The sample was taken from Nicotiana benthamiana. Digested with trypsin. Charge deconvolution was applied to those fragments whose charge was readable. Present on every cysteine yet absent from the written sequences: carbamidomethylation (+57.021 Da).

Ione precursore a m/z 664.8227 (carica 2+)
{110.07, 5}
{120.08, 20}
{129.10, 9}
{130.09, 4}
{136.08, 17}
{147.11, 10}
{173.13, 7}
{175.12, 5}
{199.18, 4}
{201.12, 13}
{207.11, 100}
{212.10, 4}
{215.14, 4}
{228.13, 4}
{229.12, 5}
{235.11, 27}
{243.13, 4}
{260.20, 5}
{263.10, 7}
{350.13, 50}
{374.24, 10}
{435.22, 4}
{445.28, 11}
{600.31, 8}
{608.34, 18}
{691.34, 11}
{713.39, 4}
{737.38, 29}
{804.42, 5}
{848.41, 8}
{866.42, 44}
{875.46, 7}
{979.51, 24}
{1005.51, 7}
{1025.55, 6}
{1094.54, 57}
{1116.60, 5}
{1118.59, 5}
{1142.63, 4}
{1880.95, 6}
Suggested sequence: SFDLEEYANLK, 0.99
Modifications: none
Theoretical neutral mass: 1327.6296 Da
Explained intensity: 84%
Cleavages seen: 9 of 10
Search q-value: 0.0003
Labelled peaks: [(120.08, "immonium F"), (129.10, "y1-H2O"), (130.09, "y1-NH3"), (136.08, "immonium Y"), (147.11, "y1"), (201.12, "int DL-CO"), (207.11, "a2"), (215.14, "int LE-CO"), (228.13, "int NL"), (229.12, "int DL"), (235.11, "b2"), (243.13, "int LE"), (260.20, "y2"), (263.10, "int FD"), (350.13, "b3"), (374.24, "y3"), (445.28, "y4"), (608.34, "y5"), (737.38, "y6"), (848.41, "y7-H2O"), (866.42, "y7"), (979.51, "y8"), (1094.54, "y9")]